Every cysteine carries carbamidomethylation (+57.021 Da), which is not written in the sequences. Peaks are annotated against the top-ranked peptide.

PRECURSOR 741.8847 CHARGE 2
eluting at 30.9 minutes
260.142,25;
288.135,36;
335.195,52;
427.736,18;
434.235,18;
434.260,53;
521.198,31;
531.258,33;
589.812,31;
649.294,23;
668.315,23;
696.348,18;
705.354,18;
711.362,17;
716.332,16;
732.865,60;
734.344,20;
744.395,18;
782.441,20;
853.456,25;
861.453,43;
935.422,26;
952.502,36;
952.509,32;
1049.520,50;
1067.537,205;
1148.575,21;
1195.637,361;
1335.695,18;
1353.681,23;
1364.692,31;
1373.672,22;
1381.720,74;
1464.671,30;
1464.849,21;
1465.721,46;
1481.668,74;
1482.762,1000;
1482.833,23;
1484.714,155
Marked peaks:
| m/z | ion |
|---|---|
| 260.142 | a2 |
| 288.135 | b2 |
| 335.195 | y3 |
| 434.260 | y4 |
| 531.258 | b4 |
| 589.812 | y11-NH3 2+ |
| 952.509 | y9 |
| 1049.520 | b9 |
| 1067.537 | y10 |
| 1148.575 | b10 |
| 1195.637 | y11 |
| 1364.692 | y12-NH3 |
| 1381.720 | y12 |
| 1482.762 | p |
Best hit: TWKN(deam)GNYALVSTK [very strong, 99%]
Mods: deamidation on N4
Chemical formula: C67H103N17O21
Calculated mass: 1481.7514 Da
Matched intensity: 70%
Species: Chryseobacterium nematophagum
Precursor neutral mass: 1481.755 Da
Order taken from the database: G5-L9, S11-K13

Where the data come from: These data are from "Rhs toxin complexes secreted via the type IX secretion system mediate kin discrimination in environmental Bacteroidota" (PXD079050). Sample species: Chryseobacterium nematophagum. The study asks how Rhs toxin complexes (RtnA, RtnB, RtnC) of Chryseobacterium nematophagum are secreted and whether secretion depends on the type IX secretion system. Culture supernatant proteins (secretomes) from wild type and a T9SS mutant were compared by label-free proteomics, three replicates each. Experimental condition: material: culture supernatant (secreted proteins); genotype: wild type; time: overnight culture; extract: TCA precipitation. Protein cleavage by trypsin. The mass spectrometer was timsTOF HT.